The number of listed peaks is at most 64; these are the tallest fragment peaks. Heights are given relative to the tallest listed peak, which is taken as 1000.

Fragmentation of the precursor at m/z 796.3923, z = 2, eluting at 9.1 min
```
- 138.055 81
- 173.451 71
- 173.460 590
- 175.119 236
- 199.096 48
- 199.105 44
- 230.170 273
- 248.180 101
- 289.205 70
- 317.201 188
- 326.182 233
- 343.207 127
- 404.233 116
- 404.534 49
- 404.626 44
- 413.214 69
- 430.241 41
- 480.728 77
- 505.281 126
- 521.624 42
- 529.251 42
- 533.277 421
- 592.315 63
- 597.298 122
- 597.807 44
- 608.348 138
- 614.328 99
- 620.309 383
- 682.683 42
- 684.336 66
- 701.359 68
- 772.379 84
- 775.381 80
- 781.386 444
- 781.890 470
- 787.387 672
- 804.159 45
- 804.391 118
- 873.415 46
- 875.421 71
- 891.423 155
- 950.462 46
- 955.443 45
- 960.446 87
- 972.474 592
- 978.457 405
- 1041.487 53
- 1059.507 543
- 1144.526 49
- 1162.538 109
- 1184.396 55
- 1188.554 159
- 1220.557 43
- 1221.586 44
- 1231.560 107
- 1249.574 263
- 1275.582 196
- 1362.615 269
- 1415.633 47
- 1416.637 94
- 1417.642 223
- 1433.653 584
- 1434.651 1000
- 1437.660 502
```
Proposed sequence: (+229.16)-SSESPSSSPSSPAR
How sure: firm, 99%
Also possible: n/a
PTMs: a TMT 6/10/11-plex tag on the N-terminus | Theoretical neutral mass: 1590.7688 Da | Precursor error: +0.8 ppm | Cleavages seen: 11 of 13 | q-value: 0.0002 | Protein match: Protein DOP1B (DOP1B, Q9Y3R5) | Protein positions: 711-724
Assigned peaks: 175.119 y1, 230.170 intact tag, 289.205 a1, 317.201 b1, 326.182 y3-NH3, 343.207 y3, 404.233 b2, 413.214 y4-NH3, 430.241 y4, 505.281 a3, 533.277 b3, 592.315 a4, 597.298 y6-NH3, 614.328 y6, 620.309 b4, 684.336 y7-NH3, 701.359 y7, 787.387 precursor-H2O(2+), 804.391 b6, 873.415 b7-H2O, 875.421 y9, 891.423 b7, 950.462 a8, 955.443 y10-NH3, 960.446 b8-H2O, 972.474 y10, 978.457 b8, 1041.487 y11-H2O, 1059.507 y11, 1144.526 b10-H2O, 1162.538 b10, 1188.554 y12, 1221.586 a11, 1231.560 b11-H2O, 1249.574 b11, 1275.582 y13

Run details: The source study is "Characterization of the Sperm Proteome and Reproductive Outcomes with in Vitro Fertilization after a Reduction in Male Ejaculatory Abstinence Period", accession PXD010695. The sample is from Homo sapiens. Sample details: material: sperm from semen; clinical group: normal. Digest: trypsin. Acquisition: HCD on Orbitrap Fusion.